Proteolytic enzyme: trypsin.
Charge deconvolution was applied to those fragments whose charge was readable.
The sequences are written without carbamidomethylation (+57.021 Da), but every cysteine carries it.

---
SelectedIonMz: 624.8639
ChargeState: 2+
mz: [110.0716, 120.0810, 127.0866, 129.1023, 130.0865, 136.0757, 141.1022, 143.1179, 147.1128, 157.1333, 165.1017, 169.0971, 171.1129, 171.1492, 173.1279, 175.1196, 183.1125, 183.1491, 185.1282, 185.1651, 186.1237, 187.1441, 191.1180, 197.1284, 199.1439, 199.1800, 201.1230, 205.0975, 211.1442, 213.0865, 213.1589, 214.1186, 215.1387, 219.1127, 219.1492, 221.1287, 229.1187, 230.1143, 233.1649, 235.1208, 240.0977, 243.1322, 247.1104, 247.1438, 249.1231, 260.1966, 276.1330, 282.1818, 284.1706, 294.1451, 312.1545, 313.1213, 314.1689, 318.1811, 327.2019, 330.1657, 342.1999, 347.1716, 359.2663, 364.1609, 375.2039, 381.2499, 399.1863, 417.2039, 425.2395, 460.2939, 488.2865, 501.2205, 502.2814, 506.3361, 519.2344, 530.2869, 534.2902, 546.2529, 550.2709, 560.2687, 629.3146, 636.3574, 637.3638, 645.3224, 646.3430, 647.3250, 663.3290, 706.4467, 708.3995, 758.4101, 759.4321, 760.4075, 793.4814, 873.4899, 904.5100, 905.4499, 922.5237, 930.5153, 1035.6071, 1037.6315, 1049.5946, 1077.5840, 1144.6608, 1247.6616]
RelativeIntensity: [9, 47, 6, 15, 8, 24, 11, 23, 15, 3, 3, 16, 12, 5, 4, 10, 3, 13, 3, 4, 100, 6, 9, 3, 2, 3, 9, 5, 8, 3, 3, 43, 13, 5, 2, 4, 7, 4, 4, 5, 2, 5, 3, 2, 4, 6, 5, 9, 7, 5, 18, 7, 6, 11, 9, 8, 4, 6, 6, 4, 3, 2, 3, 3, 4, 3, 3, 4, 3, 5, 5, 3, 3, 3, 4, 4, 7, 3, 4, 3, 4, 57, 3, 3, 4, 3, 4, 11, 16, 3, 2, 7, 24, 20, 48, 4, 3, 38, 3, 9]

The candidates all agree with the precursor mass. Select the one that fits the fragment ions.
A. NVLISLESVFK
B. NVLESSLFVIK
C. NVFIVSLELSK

Answer: B
In terms of matched b and y ions, the counts are 5 for A, 10 for B and 3 for C.

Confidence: firm
Annotation: 147.1128 y1, 260.1966 y2, 359.2663 y3, 506.3361 y4, 706.4467 y6, 793.4814 y7, 922.5237 y8, 1035.6071 y9, 214.1186 b2, 327.2019 b3, 129.1023 y1-H2O, 130.0865 y1-NH3, 904.5100 y8-H2O, 186.1237 a2, 312.1545 int(LES-H2O), 330.1657 int(LES), 342.1999 int(VLE), 120.0810 F immonium